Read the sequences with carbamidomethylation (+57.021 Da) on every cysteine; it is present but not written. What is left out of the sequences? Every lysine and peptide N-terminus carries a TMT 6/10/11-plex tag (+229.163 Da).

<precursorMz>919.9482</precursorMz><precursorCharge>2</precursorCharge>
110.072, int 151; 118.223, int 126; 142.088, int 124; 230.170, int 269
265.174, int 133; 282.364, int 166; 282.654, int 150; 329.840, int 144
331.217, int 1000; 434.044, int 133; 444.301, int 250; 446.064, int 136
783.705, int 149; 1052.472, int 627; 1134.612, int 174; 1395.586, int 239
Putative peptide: TIPMDGQHFCFTR
Estimated probability: 90%
Formula: C78[13C]4H124N21[15N]O22S2
Theoretical neutral mass: 1837.8807 Da
Error: +0.7 ppm
Explained intensity: 64%
Cleavages seen: 3 of 12
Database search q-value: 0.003
Protein match: Aldehyde dehydrogenase X, mitochondrial (ALDH1B1, P30837)
Location: 160-172
Assignments:
b(1)	331.22
y(8)	1052.47
intact tag	230.17
b(2)	444.30
y(11)	1395.59
immonium H	110.07

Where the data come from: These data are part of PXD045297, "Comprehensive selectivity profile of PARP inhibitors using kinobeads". Source species: Homo sapiens. Sample conditions: material: lysate mix of HEK293, K-562, HepG2 cells and placenta; method: kinobeads pull-down, TMT labelled. Cleavage enzyme: trypsin.